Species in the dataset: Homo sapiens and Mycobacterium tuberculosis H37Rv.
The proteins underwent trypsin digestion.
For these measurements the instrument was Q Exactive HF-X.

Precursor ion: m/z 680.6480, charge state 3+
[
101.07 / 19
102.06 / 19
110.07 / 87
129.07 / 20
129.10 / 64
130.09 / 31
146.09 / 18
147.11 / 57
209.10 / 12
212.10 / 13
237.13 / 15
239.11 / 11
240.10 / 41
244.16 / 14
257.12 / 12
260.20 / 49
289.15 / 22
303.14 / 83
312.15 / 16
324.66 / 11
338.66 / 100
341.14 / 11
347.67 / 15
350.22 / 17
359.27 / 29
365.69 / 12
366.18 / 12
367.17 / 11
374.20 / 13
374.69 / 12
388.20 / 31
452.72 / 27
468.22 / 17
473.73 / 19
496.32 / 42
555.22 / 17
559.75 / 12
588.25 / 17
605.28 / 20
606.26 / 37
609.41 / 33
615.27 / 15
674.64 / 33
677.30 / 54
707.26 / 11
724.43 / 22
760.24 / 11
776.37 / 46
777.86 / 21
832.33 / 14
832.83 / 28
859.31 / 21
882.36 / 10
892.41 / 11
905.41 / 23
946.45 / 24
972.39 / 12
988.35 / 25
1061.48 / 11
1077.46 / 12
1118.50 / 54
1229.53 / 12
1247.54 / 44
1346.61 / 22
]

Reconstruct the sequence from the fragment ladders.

With m/z 680.6480 and charge 3+, the precursor has a neutral mass of 2038.922 Da.

Here is the y series, read from the C-terminus and starting from water plus a proton (19.018):
y1 147.11: +128.09 = K
y2 260.20: +113.09 = L/I
y3 359.27: +99.07 = V
y4 496.32: +137.05 = H
y5 609.41: +113.09 = L/I
y6 724.43: +115.02 = D
y7 946.45: +222.02 = C(+119.00)
y8 1061.48: +115.03 = D
y9 1118.50: +57.02 = G
y10 1247.54: +129.04 = E
y11 1346.61: +99.07 = V
Difference between MH+ and the last y ion: 693.32 = a gap of unknown composition

Reading, N- to C-terminus: (693.32 Da)VEGDC[Cysteinyl]DLHVLK (unresolved stretches are given as masses). Each L may be isoleucine.

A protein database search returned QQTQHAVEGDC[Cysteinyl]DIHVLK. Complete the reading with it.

- QQTQHA: calculated 693.319, observed 693.32
Calculated mass 2038.920 Da; observed 2038.922 Da.

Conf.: 0.90
Assigned peaks:
338.66	b6-H2O^2
110.07	immonium H
303.14	b5-H2O^2
129.10	y1-H2O
147.11	y1
1118.50	y9
677.30	b6-NH3
260.20	y2
776.37	b7-NH3
1247.54	y10
496.32	y4
240.10	b2-NH3
606.26	b5-NH3
609.41	y5
674.64	p-H2O^3
388.20	b7-H2O^2
130.09	y1-NH3
359.27	y3
832.83	b14-NH3^2
452.72	b8-H2O^2
946.45	y7
905.41	b8-NH3
724.43	y6
1346.61	y11
777.86	y13^2
605.28	b5-H2O
101.07	a1
473.73	y7^2
102.06	immonium E
350.22	IHV internal
468.22	b4-H2O
312.15	b5^2
237.13	HV internal
615.27	y10-H2O^2
347.67	b6^2
832.33	b14-H2O^2
366.18	DIH internal
1077.46	b10-NH3
1229.53	y10-H2O
209.10	HA internal
559.75	y9^2
257.12	b2
239.11	b2-H2O
367.17	TQH internal
341.14	b3-NH3
707.26	b12-H2O^2
1061.48	y8
892.41	y15^2
882.36	b15-NH3^2